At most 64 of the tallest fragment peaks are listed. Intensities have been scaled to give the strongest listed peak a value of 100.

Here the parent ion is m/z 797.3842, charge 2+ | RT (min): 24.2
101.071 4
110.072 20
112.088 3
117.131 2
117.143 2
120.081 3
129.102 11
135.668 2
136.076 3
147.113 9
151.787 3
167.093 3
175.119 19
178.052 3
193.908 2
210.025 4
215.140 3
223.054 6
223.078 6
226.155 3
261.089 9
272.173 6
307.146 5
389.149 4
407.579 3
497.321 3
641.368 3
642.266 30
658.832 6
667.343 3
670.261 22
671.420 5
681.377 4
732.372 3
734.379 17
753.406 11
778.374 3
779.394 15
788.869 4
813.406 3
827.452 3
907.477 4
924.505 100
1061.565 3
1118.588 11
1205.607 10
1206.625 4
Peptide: MQ[+0.9840]QSGHPWSGPKPR (secure, 99%)
PTMs: deamidation on Q2
Chemical formula: C69H104N22O20S
Calculated mass: 1592.7518 Da
Precursor error: +1.3 ppm
Explained intensity: 67%
Neutral mass: 1592.754 Da
Stretches of unproven order: M1-Q2, S9-G10, P11-K12
Peak identities: y1 +R 175.12; y2 +P 272.17; y4 +PK 497.32; y6 +SG 641.37; y7 +W 827.45; y8 +P 924.51; y9 +H 1061.57; y10 +G 1118.59; y11 +S 1205.61; y12++ +Q 667.34; b2 +MQ[+0.9840] 261.09; b3 +Q 389.15; b6 +SGH 670.26; y8-NH3 907.48; y12-NH3++ 658.83; a6 642.27; precursor-NH3++ 788.87; int. PK 226.16; Imm-Q 101.07; Imm-H 110.07; Imm-R-NH3 112.09

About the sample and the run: Taxon: Homo sapiens. The sample: material: liver tissue; method: LC-MS/MS, Q Exactive HF. The protease here was trypsin. The fragmentation method was HCD.